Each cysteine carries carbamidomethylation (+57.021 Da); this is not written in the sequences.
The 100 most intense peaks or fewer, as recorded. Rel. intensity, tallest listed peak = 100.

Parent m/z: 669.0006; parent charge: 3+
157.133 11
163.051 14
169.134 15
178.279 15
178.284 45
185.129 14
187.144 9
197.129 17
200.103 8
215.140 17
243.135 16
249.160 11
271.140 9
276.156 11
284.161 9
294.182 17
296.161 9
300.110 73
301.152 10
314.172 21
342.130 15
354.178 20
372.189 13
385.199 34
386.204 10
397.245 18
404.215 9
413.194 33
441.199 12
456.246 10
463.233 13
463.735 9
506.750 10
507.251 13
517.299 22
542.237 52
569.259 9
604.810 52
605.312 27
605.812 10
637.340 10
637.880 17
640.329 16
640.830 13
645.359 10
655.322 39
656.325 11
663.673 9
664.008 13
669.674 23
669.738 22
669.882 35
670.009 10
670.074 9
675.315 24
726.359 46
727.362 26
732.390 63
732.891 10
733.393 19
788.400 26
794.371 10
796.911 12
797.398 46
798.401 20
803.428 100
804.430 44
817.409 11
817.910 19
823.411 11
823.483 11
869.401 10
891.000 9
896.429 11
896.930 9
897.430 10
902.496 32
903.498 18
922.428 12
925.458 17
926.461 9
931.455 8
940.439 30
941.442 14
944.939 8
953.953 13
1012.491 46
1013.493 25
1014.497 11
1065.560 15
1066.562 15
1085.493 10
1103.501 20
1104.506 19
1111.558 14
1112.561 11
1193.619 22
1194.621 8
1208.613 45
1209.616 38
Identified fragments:
| m/z | ion |
|---|---|
| 276.156 | y2 |
| 404.215 | y3 |
| 517.299 | y4 |
| 645.359 | y5 |
| 732.390 | y6 |
| 803.428 | y7 |
| 902.496 | y8 |
| 1065.560 | y9 |
| 1193.619 | y11 |
| 817.409 | y15²⁺ |
| 200.103 | b3 |
| 271.140 | b4 |
| 372.189 | b5 |
| 869.401 | b10 |
| 940.439 | b11 |
| 1103.501 | b12 |
| 386.204 | y3-H2O |
| 354.178 | b5-H2O |
| 794.371 | b9-H2O |
| 922.428 | b11-H2O |
| 1085.493 | b12-H2O |
| 301.152 | internal GAAT |
| 342.130 | internal PED |
| 441.199 | internal PEDV |
| 569.259 | internal PEDVGA |
| 733.393 | y6+i |
| 804.430 | y7+i |
| 817.910 | y15²⁺+i |
| 903.498 | y8+i |
| 941.442 | b11+i |
| 1066.562 | y9+i |
| 1104.506 | b12+i |
| 1194.621 | y11+i |
Peptide call: AGAATPEDVGAYVASQLQEK [0.99]
Elemental formula: C86H137N23O32; Calculated monoisotopic mass: 2003.9800 Da

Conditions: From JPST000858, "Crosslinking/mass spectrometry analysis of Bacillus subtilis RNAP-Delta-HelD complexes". Crosslinking mass spectrometry was used to probe how binding of the delta subunit and HelD reshapes Bacillus subtilis RNA polymerase. RNAP purified from a helD/rpoE deletion strain was assembled alone, with delta, with HelD, or with both. Each complex was crosslinked with sulfo-SDA and analysed unfractionated and as size-exclusion fractions enriched for crosslinked peptides. Conditions of this sample: organism: Bacillus subtilis; material: purified RNA polymerase complex; genotype: RNAP from helD and rpoE (delta) deletion strain; treatment: HelD added; extract: SEC-enriched crosslinked peptides; fraction: SEC fraction 7. The proteins had been digested by trypsin. Recorded on Orbitrap Fusion Lumos.